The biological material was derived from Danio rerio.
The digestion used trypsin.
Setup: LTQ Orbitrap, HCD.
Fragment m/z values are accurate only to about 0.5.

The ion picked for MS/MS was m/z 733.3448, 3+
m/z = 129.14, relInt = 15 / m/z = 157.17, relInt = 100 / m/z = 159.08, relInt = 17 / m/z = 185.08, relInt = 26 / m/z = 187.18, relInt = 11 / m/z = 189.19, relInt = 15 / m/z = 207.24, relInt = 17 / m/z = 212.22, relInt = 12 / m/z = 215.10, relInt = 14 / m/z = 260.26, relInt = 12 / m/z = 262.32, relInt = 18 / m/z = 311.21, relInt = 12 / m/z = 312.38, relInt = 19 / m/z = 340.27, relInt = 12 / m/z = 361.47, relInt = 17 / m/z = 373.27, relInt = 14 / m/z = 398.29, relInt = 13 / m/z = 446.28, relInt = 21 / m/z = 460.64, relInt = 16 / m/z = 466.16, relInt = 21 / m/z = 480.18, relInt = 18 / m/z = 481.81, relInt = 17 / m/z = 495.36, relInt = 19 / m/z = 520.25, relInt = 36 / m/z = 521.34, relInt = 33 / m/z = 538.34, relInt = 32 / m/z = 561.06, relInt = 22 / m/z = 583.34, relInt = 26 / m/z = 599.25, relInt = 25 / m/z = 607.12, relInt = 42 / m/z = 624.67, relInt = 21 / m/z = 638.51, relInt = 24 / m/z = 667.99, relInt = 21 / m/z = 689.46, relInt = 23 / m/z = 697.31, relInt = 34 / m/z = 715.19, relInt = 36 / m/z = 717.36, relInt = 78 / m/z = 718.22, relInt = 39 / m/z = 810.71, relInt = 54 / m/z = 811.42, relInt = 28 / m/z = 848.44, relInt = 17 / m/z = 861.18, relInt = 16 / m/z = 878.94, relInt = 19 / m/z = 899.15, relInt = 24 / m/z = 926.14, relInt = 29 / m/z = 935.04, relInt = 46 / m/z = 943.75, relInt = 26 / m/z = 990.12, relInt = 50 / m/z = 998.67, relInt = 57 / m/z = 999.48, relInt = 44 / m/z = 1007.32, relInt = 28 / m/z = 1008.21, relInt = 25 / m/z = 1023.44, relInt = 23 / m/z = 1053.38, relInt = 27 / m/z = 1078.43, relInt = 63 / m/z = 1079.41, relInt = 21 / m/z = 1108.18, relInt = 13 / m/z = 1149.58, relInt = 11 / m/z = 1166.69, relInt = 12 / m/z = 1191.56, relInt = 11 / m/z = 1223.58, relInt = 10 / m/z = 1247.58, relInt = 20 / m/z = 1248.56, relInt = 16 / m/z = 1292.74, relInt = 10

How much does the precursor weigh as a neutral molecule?
2197.013 Da. Working: subtract the proton mass 1.00728 from the m/z, then multiply by 3.

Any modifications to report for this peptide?
No, there is none to report.

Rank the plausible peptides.
ALQEAHQQTLDDLQSEEDK
Conf.: 99%

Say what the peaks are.
y2 at 262.32; y4 at 520.25; y5 at 607.12; y7 at 848.44; y9 at 1078.43; y10 at 1191.56; y11 at 1292.74; y15++ at 878.94; y16++ at 943.75; b2 at 185.08; b10++ at 561.06; y1-H2O at 129.14; a2 at 157.17; b9-H2O++ or b5-H2O at 495.36; b9 or y17++ at 1007.32; y9 isotope at 1079.41

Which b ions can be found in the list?
b2 and b10.

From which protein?
Myosin-7 (LOC100329748, A0AC58ISS6), residues 1002 to 1020; it is shared, with other genes numbering 8.

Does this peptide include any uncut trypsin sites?
No, none.

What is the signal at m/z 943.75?
m/z: 943.75 | Ion: y16++ | Description: the last 16 residues (EAHQQTLDDLQSEEDK), charge 2+